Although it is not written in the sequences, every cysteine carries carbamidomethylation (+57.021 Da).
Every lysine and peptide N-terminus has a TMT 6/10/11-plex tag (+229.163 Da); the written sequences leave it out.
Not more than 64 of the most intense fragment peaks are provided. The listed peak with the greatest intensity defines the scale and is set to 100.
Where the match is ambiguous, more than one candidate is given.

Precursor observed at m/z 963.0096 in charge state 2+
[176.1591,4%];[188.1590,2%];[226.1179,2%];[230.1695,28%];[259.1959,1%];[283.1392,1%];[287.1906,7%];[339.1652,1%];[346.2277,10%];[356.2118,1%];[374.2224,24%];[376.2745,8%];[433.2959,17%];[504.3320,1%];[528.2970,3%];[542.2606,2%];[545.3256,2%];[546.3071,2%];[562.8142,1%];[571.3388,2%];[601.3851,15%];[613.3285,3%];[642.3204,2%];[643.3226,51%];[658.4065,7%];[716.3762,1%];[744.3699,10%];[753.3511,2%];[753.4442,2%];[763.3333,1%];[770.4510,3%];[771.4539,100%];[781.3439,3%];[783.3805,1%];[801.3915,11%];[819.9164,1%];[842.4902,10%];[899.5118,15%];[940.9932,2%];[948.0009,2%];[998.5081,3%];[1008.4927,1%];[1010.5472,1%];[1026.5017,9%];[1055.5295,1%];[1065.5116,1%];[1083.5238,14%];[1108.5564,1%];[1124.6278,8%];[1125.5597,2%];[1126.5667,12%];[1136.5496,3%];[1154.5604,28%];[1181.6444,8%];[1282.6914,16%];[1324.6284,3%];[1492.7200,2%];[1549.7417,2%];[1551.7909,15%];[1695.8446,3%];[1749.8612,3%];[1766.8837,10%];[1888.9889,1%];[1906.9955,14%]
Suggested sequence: GSPGDTGPQGAP(+15.99)GPAGK, probability 90%
Calculated mass: 1924.0056 Da | Error: -0.5 ppm | Explained intensity: 87% | From protein: Uncharacterized protein (NEMVEDRAFT_v1g60560, A7RHL0) | Residues: 119-135 | Species: Nematostella vectensis | Neutral mass: 1924.005 Da | Order taken from the database: P3-G4, P8-Q9
Identified fragments: [(226.1179, "PQ internal"), (230.1695, "tag ion"), (259.1959, "a1"), (283.1392, "GPQ internal"), (287.1906, "b1"), (339.1652, "AP(+15.99)GP internal"), (346.2277, "a2"), (356.2118, "b2-H2O"), (374.2224, "b2"), (376.2745, "y1"), (433.2959, "y2"), (504.3320, "y3"), (528.2970, "b4"), (562.8142, "y10^2+"), (601.3851, "y4"), (643.3226, "b5"), (658.4065, "y5"), (716.3762, "a6"), (744.3699, "b6"), (771.4539, "y6"), (783.3805, "b7-H2O"), (801.3915, "b7"), (819.9164, "y16^2+"), (842.4902, "y7"), (899.5118, "y8"), (998.5081, "a9"), (1008.4927, "b9-H2O"), (1010.5472, "y9-NH3"), (1026.5017, "b9"), (1055.5295, "a10"), (1065.5116, "b10-H2O"), (1083.5238, "b10"), (1124.6278, "y10"), (1126.5667, "a11"), (1136.5496, "b11-H2O"), (1154.5604, "b11"), (1181.6444, "y11"), (1282.6914, "y12"), (1324.6284, "b13"), (1492.7200, "b15"), (1549.7417, "b16"), (1551.7909, "y15")]

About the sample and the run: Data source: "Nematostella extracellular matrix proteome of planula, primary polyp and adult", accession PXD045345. Source species: Nematostella vectensis. Experimental condition: material: decellularized mesoglea (extracellular matrix). The sample was digested using trypsin. Measured on Q Exactive.